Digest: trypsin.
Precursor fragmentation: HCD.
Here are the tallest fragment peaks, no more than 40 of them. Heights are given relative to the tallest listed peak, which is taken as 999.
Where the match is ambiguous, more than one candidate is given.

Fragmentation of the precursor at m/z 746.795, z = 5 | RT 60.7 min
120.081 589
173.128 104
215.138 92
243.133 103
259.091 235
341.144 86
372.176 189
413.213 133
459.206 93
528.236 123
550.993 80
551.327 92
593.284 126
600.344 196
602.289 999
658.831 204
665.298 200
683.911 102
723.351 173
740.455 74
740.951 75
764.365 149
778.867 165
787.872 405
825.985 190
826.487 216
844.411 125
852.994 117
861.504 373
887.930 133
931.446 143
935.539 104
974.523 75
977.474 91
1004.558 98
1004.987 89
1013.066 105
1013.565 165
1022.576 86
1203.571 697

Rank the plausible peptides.
VGNTQWKKVLIVLNGAFSSIEEIPENVVHDHEK
Certainty: almost certain

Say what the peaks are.
120.081 = imm(F), 215.138 = int IE-CO, 243.133 = int IE, 259.091 = int EE, 341.144 = int PEN, 372.176 = int IEE, 413.213 = y3, 459.206 = int SIEE, 528.236 = y4, 550.993 = b15+++, 551.327 = b15+++ isotope, 593.284 = y10-H2O++, 602.289 = y10++, 658.831 = y11++, 665.298 = y5, 683.911 = b12++, 723.351 = y12++, 740.455 = b13++, 740.951 = b13++ isotope, 764.365 = y6, 778.867 = y13-H2O++, 787.872 = y13++, 825.985 = b15++, 826.487 = b15++ isotope, 844.411 = y14++, 852.994 = b16-NH3++, 861.504 = b16++, 887.930 = y15++, 931.446 = y16++, 977.474 = y8, 1004.987 = y17++, 1013.066 = b19-H2O++, 1013.565 = b19-NH3++, 1203.571 = y10

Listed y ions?
y3, y4, y5, y6, y8, y10, y11, y12, y13, y14, y15, y16 and y17.

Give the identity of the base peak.
The ion y10++ gives the peak at m/z 602.289; it corresponds to the last 10 residues (PENVVHDHEK), charge 2+.

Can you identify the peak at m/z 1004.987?
At m/z 1004.987: y17++, corresponding to the last 17 residues (FSSIEEIPENVVHDHEK), charge 2+.